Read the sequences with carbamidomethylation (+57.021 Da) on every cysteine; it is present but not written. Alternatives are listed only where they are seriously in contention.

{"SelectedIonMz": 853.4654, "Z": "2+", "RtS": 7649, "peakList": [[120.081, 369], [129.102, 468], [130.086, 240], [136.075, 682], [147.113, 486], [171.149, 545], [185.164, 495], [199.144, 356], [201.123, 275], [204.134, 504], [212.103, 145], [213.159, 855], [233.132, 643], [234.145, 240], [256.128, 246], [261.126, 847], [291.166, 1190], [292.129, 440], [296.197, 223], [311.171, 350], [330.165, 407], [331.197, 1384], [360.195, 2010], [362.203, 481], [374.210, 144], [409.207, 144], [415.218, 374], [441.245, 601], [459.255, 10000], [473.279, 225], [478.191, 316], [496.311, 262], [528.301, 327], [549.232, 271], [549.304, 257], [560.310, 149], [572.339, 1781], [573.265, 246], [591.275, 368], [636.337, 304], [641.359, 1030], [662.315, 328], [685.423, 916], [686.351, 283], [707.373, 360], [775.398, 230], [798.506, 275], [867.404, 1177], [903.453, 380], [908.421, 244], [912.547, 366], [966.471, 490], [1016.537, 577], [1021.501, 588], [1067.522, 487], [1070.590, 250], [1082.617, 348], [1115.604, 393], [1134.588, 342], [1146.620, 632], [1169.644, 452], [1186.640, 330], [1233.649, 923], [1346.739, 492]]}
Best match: VLM[Oxidation]LSSM[Oxidation]NILLPASGK
Confidence: very strong
Also possible: none in contention
Modifications: oxidation on M3 and oxidation on M7; Elemental formula: C74H132N18O23S2; Calculated monoisotopic mass: 1704.9154 Da; Explained intensity: 67%; Backbone bonds with an ion: 13 of 15; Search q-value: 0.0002; Residues whose order the peaks leave open: V1-L2, S6-M7
Ions assigned:
y(1)-H2O	129.102
y(1)-NH3	130.086
y(1)	147.113
a(2)	185.164
int LS	201.123
y(2)	204.134
b(2)	213.159
int LM[Oxidation]-CO	233.132
int PAS	256.128
int LM[Oxidation]	261.126
y(3)	291.166
b(3)-CH4SO	296.197
b(3)	360.195
y(4)	362.203
int LM[Oxidation]L	374.210
y(5)-H2O	441.245
y(5)	459.255
b(4)	473.279
b(5)-CH4SO	496.311
b(5)	560.310
y(6)	572.339
y(7)	685.423
y(8)	798.506
b(8)	908.421
y(9)	912.547
b(9)	1021.501
b(10)-CH4SO	1070.590
y(11)-CH4SO	1082.617
b(10)	1134.588
y(11)	1146.620
y(12)-CH4SO	1169.644
y(12)	1233.649
y(13)	1346.739

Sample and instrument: Derived from Nautilia sp. PV-1. Recorded for this sample: strain: PV-1; material: cells; genome: NZ_CP026530. For digestion, trypsin was used. Instrument | Q Exactive HF.